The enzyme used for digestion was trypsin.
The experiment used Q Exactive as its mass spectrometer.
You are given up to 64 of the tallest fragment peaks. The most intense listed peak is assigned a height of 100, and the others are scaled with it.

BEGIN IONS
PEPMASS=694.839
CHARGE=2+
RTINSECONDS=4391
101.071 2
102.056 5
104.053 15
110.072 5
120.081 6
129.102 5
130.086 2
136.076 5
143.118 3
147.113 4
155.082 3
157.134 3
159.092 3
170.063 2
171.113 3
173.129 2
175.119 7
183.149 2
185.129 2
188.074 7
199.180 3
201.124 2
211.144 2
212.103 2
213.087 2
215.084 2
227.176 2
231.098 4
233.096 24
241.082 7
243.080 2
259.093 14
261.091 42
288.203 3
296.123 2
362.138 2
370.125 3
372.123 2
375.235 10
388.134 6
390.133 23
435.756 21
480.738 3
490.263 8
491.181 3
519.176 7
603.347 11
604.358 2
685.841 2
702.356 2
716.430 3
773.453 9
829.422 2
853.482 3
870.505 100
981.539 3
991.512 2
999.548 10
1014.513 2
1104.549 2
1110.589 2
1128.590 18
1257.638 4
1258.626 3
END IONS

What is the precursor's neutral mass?
1387.663 Da. Working: subtract the proton mass 1.00728 from the m/z, then multiply by 2.

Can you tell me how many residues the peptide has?
Residue count: 12.

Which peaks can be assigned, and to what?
{"175.119": "y1 +R", "288.203": "y2 +L", "375.235": "y3 +S", "490.263": "y4 +D", "603.347": "y5 +L", "716.430": "y6 +L", "773.453": "y7 +G", "870.505": "y8 +P", "435.756": "y8++", "999.548": "y9 +E", "1128.590": "y10 +E", "1257.638": "y11 +E", "261.091": "b2 +ME", "390.133": "b3 +E", "519.176": "b4 +E", "853.482": "y8-NH3", "981.539": "y9-H2O", "1110.589": "y10-H2O", "243.080": "b2-H2O", "372.123": "b3-H2O", "233.096": "a2", "362.138": "a3", "491.181": "a4", "685.841": "prec-H2O++", "143.118": "internal GL-CO", "155.082": "internal PG", "171.113": "internal GL", "173.129": "internal SL-CO", "199.180": "internal LL-CO", "201.124": "internal SL", "227.176": "internal LL", "231.098": "internal EE-CO", "241.082": "internal EE-H2O", "259.093": "internal EE", "370.125": "internal EEE-H2O", "388.134": "internal EEE", "102.056": "imm(E)", "104.053": "imm(M)"}

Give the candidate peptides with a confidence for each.
MEEEPGLLDSLR - 99%

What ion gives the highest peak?
The peak at m/z 870.505 belongs to y8, i.e. the last 8 residues (PGLLDSLR), charge 1+.

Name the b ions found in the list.
b2, b3 and b4.

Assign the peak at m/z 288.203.
Peak at m/z 288.203, assigned y2: the last 2 residues (LR), charge 1+.